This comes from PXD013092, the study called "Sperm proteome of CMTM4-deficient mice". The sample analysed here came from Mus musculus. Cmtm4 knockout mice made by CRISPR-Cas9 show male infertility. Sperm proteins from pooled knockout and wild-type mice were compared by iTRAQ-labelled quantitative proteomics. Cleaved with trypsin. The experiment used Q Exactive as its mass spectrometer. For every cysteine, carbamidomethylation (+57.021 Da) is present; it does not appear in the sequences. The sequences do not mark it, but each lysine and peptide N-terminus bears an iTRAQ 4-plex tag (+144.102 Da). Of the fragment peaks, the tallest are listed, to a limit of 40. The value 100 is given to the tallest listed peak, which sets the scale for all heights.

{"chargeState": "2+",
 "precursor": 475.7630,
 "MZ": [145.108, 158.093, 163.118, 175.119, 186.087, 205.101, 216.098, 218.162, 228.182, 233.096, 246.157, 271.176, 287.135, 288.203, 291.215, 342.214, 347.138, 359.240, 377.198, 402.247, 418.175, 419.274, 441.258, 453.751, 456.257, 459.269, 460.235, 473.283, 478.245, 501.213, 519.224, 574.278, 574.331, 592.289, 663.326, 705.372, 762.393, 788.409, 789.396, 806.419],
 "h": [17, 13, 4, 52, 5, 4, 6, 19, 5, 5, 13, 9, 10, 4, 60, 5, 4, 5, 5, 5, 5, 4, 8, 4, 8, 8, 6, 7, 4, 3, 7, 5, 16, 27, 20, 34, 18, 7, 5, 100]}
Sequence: TMTNALR (0.99)
PTMs: only the fixed ones
Calculated monoisotopic mass: 949.5137 Da
Mass error: -2.4 ppm
Matched intensity: 57%
Backbone bonds with an ion: 6 of 6
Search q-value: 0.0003
Source protein: 26S proteasome non-ATPase regulatory subunit 3 (Psmd3, P14685)
Position in protein: 304-310
Taxon: Mus musculus
Measured neutral mass: 949.511 Da
Order not shown by the fragments: none
Assignments:
145.108  intact tag
158.093  y1-NH3
175.119  y1
186.087  int. NA
205.101  int. MT-CO
216.098  int. TN
218.162  a1
233.096  int. MT
246.157  b1
271.176  y2-NH3
287.135  int. TNA
288.203  y2
342.214  y3-NH3
347.138  int. MTN
359.240  y3
377.198  b2
418.175  int. MTNA
456.257  y4-NH3
460.235  b3-H2O
473.283  y4
478.245  b3
574.278  b4-H2O
574.331  y5
592.289  b4
663.326  b5
705.372  y6